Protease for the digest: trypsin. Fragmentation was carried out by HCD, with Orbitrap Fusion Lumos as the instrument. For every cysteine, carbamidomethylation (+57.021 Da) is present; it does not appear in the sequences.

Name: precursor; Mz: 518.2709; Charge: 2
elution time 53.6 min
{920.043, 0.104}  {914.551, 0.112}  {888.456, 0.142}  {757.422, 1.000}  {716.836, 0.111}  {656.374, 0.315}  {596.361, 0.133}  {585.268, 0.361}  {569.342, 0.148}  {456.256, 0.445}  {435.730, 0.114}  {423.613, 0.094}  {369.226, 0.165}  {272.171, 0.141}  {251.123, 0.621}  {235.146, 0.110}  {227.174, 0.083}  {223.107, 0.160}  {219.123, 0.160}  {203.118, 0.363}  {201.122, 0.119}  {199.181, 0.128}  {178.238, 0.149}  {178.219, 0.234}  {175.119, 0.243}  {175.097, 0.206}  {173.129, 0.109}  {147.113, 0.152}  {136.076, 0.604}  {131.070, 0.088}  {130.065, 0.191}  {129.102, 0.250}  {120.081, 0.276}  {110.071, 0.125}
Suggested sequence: FMTSLSPPR, probability 0.99
Modified residues: none; Chemical formula: C46H74N12O13S; Monoisotopic mass: 1034.5219 Da; Intensity explained: 49%; Precursor neutral mass: 1034.527 Da
Fragment matches: 120.081 is immonium F; 173.129 is int. SL-CO; 175.119 is y1; 201.122 is int. SL; 251.123 is a2; 272.171 is y2; 369.226 is y3; 435.730 is y8-H2O++; 456.256 is y4; 569.342 is y5; 656.374 is y6; 757.422 is y7; 888.456 is y8